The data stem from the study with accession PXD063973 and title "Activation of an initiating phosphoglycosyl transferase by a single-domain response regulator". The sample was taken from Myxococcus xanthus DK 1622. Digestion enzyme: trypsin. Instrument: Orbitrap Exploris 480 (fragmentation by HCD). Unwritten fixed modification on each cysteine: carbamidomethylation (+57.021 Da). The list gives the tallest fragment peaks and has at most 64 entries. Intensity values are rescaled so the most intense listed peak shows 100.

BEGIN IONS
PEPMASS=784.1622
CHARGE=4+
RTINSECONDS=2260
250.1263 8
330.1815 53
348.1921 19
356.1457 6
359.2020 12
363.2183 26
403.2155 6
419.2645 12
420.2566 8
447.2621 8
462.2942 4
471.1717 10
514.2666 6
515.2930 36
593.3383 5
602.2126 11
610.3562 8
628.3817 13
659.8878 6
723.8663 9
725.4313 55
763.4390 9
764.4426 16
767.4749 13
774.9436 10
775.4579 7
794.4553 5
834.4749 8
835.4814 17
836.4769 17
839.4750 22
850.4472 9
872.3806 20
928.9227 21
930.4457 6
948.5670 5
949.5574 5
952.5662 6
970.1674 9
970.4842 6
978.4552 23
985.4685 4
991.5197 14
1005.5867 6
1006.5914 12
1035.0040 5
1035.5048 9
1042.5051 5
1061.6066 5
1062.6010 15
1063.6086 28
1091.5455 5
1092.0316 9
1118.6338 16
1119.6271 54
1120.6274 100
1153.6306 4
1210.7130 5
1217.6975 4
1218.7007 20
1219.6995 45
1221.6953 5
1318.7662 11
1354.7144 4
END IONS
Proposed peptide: ILPEEDMPYLEDGRPVDIVLNPLGVPSR
Confidence: highly likely
Molecular formula: C140H225N35O44S | Calculated mass: 3132.6165 Da | Error: +1.0 ppm | Matched intensity: 25% | Source protein: DNA-directed RNA polymerase subunit beta (rpoB, Q1D7U3) | Neutral mass: 3132.620 Da
Identified fragments:
ion	m/z
y7+	725.4313
y5+	515.2930
y7++	363.2183
y8+	839.4750
y16-NH3++	836.4769
y6+	628.3817
y3+	359.2020
internal PEEDM	602.2126
internal PEED	471.1717
y6-H2O+	610.3562
internal PEE	356.1457
y9+	952.5662
b19++	1091.5455
b17++	985.4685
y21++	1153.6306
Another precursor seems to contribute: FTVVGGGLAGLMTTIK (2+, m/z 782.94): b3+ 348.1921, b4+ 447.2621, y4+ 462.2942, y5+ 593.3383, y7+ 763.4390, y8+ 834.4749, y11+ 1061.6066, y13+ 1217.6975